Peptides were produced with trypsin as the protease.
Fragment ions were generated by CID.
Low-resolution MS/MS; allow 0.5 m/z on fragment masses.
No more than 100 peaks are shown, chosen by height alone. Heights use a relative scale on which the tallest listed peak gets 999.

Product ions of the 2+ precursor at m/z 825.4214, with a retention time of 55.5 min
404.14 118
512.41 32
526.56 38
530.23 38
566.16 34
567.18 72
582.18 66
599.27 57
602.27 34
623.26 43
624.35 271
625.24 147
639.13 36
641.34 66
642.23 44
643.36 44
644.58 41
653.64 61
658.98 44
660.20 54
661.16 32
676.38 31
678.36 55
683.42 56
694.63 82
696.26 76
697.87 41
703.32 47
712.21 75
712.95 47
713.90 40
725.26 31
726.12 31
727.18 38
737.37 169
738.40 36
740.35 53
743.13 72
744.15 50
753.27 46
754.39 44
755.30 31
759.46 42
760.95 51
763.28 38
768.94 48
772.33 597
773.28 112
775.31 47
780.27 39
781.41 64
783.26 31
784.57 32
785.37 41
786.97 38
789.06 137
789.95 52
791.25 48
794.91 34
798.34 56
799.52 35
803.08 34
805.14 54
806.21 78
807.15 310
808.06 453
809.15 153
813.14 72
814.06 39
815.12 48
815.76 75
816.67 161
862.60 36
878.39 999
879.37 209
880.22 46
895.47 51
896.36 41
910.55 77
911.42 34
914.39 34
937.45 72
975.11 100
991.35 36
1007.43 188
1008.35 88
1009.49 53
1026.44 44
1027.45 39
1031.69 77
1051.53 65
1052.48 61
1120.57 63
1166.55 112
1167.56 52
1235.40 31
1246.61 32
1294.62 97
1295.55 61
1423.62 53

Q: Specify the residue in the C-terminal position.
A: That is lysine (K).

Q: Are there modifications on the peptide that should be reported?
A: The answer is no.

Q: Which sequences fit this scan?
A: LLEQDNLSLGYDAAK
Probability: 99%

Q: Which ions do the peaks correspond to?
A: y4 = 404.14, y5 = 567.18, b5-NH3 = 582.18, b5 = 599.27, y6 = 624.35, y6 M+1 = 625.24, b6-NH3 = 696.26, y7 = 737.37, y7 M+1 = 738.40, p-H2O^2 = 816.67, b8-H2O = 895.47, y9 = 937.45, b9 = 1026.44, y10 = 1051.53, y11 = 1166.55, y11 M+1 = 1167.56, b11 = 1246.61, y12 = 1294.62, y12 M+1 = 1295.55, y13 = 1423.62

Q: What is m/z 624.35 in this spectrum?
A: The signal at m/z 624.35 is annotated y6: the last 6 residues (GYDAAK), charge 1+.

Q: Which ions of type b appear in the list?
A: b5, b9 and b11.